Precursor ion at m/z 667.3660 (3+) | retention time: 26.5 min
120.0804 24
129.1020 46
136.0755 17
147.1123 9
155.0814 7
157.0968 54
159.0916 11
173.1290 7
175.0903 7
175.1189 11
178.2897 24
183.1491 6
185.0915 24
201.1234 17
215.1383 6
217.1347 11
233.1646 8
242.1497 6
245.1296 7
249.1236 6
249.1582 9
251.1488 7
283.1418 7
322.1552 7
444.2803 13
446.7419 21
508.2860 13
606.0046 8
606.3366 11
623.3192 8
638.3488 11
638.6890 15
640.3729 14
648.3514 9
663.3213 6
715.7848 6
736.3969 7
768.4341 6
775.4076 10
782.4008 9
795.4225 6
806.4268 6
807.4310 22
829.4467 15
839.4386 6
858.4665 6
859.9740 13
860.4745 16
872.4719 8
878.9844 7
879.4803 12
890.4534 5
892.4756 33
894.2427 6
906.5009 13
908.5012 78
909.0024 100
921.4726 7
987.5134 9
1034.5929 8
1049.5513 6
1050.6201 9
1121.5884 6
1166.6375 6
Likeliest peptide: SPPGQVTEAVKVAIDLGYR
Chance of being right: 99%
Formula: C89H146N24O28
Monoisotopic mass: 1999.0738 Da
Mass error: +1.2 ppm
Intensity explained: 48%
Cleavages seen: 10 of 18
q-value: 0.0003
Protein match: Aldo-keto reductase family 1 member B1 (Akr1b1, P45376)
Precursor neutral mass: 1999.076 Da
Annotation: 909.0024 [y17²⁺ iso1], 908.5012 [y17²⁺], 157.0968 [a2], 185.0915 [b2], 807.4310 [y7], 136.0755 [imm Y], 860.4745 [y16²⁺ iso1], 638.6890 [y18³⁺ iso1], 859.9740 [y16²⁺], 906.5009 [y8], 508.2860 [y4], 606.3366 [y17³⁺ iso1], 175.1189 [y1], 638.3488 [y18³⁺], 1034.5929 [y9], 623.3192 [y5], 606.0046 [y17³⁺], 736.3969 [y6], 283.1418 [internal PGQ]

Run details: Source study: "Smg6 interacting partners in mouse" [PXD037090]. The sample originates from Mus musculus. Sample conditions: material: chromatoid body from testis; genotype: control (Smg6 floxed, Ngn3-Cre negative); extract: DDX4 immunoprecipitation (chromatoid body isolation). The proteins underwent trypsin digestion. Fragmentation: HCD; instrument: LTQ Orbitrap Elite.